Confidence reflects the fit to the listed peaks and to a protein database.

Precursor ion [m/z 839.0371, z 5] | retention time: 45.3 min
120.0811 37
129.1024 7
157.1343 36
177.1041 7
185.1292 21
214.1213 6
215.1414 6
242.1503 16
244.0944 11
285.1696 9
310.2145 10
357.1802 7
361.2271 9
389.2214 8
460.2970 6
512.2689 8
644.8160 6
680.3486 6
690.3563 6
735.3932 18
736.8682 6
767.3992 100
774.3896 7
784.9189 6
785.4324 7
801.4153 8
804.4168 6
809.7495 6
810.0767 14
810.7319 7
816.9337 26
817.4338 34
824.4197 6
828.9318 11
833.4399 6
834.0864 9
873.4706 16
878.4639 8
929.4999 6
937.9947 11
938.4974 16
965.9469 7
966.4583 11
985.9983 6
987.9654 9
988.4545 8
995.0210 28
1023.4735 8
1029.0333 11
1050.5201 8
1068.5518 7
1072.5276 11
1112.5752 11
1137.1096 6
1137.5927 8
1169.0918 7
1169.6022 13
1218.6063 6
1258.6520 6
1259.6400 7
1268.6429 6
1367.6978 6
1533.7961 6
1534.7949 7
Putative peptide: ALGFVDQELERPMIGVVNSFNEIVPGHM[Oxidation]HLNEITAAVK - 90%
PTMs: oxidation on M28 | Formula: C186H296N50O56S2 | Calculated mass: 4190.1293 Da | Error: +4.7 ppm | Intensity explained: 66% | Cleavages seen: 15 of 37 | Measured neutral mass: 4190.149 Da | Residues the ladder does not order: A1-L2, V5-R11, P12-G15, N18-S19, P25-G26, H27-T34, A35-K38
Matched peaks: immonium F at 120.0811, y1-H2O at 129.1024, a2 at 157.1343, b2 at 185.1292, int. VN at 214.1213, int. IT at 215.1414, b3 at 242.1503, int. DQ at 244.0944, int. IVP at 310.2145, int. NEI at 357.1802, a4 at 361.2271, b4 at 389.2214, y12++ at 690.3563, y14++ at 767.3992, y15++ at 816.9337, y15++ 13C at 817.4338, b15++ at 828.9318, y16++ at 873.4706, b16++ at 878.4639, y17++ at 937.9947, y17++ 13C at 938.4974, y18-H2O++ at 985.9983, y18++ at 995.0210, y19++ at 1068.5518, y21++ at 1169.0918, y21++ 13C at 1169.6022, y22++ at 1218.6063, b11 at 1258.6520, y23-NH3++ at 1259.6400, b34+++ at 1268.6429, y14 at 1533.7961, y14 13C at 1534.7949

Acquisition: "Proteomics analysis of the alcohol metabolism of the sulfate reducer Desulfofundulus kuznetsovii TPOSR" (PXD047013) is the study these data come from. This one is from Desulfofundulus sp. TPOSR. Recorded for this sample: strain: TPOSR (DSM 110707); genome: GCF_011393055.1; material: cells; treatment: lactate (20 mM) as electron donor; time: mid-exponential phase. Digestion enzyme: trypsin. Spectra from Orbitrap Exploris 480, fragmentation method HCD.